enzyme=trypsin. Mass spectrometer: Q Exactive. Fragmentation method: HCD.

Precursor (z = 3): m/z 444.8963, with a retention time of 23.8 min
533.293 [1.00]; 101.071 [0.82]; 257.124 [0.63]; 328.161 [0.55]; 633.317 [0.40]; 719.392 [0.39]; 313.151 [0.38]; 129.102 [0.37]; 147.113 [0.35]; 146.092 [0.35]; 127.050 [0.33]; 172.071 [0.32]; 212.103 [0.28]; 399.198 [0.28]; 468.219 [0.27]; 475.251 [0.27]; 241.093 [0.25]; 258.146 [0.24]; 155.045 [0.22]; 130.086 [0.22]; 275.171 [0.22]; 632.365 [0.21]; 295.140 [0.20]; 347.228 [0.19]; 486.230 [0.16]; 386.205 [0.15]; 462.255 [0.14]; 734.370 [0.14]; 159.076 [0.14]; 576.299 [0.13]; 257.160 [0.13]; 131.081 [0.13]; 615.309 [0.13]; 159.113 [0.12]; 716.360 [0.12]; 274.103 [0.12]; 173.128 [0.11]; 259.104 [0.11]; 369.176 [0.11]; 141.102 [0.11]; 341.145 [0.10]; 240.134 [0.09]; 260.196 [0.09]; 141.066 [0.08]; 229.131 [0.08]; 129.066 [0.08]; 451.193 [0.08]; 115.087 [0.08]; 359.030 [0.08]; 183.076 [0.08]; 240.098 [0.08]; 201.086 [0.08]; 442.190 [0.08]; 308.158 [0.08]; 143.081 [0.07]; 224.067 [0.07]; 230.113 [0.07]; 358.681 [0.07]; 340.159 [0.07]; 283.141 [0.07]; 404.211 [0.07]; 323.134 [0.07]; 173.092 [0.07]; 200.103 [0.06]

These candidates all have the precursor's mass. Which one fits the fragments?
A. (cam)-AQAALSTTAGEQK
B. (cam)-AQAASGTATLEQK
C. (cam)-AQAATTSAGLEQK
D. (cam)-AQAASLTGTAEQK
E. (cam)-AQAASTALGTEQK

Which one? D, (cam)-AQAASLTGTAEQK. Matched b and y ions stand at 9 for A, 8 for B, 7 for C, 12 for D and 8 for E.

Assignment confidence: 0.90
Marked peaks: {"101.071": "a1", "115.087": "int(AA-CO)", "129.066": "b1", "129.102": "y1-H2O", "130.086": "y1-NH3", "131.081": "int(AS-CO)", "141.066": "int(AS-H2O)", "143.081": "int(AA)", "147.113": "y1", "159.076": "int(AS)", "173.092": "int(TA)", "183.076": "int(AE-H2O)", "200.103": "int(QA)", "201.086": "int(AE)", "212.103": "int(AAS-H2O)", "229.131": "a2", "230.113": "int(AAS)", "240.098": "b2-NH3", "257.124": "b2", "257.160": "y2-H2O", "258.146": "y2-NH3", "275.171": "y2", "308.158": "y6-H2O 2+", "328.161": "b3", "358.681": "y7-H2O 2+", "386.205": "y3-H2O", "399.198": "b4", "404.211": "y3", "468.219": "b5-H2O", "475.251": "y4", "486.230": "b5", "576.299": "y5", "615.309": "y6-H2O", "633.317": "y6", "716.360": "y7-H2O", "734.370": "y7"}